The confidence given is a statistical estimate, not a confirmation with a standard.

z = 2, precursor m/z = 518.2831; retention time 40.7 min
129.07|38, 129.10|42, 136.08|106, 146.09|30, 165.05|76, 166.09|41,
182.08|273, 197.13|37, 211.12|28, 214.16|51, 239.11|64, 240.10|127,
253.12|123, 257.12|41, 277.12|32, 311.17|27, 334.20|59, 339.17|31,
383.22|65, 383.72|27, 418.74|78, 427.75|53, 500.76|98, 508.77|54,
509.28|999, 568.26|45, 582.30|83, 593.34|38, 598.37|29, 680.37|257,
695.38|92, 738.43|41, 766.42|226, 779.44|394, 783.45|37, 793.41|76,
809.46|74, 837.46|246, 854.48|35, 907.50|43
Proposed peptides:
#1 QQVSRIAAY (prob. 0.99)
Modified residues: none
Chemical formula: C45H74N14O14
Theoretical neutral mass: 1034.5509 Da
Error: +0.7 ppm
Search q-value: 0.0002
Source protein: Ragulator complex protein LAMTOR1 (LAMTOR1, Q6IAA8)
Protein positions: 130-138
Neutral mass: 1034.552 Da
Peak annotations:
y1 182.08
y2 253.12
y5 593.34
y6 680.37
y7 779.44
y8 907.50
b2 257.12
b7 783.45
b8 854.48
b8^2+ 427.75
b2-18 239.11
b2-17 240.10
b3-17 339.17
b5-17 582.30
b6-17 695.38
b7-17 766.42
b7-18^2+ 383.22
b7-17^2+ 383.72
b8-17 837.46
b8-18^2+ 418.74
prec-18^2+ 509.28
imm Y 136.08

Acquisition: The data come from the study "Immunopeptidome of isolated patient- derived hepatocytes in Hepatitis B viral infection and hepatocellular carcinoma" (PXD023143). Taxonomy: Homo sapiens. Sample conditions: extract: HLA-I bound peptides (immunoprecipitation). No protease was used to prepare these peptides. Fragment spectra were generated by HCD and measured on Orbitrap Fusion Lumos.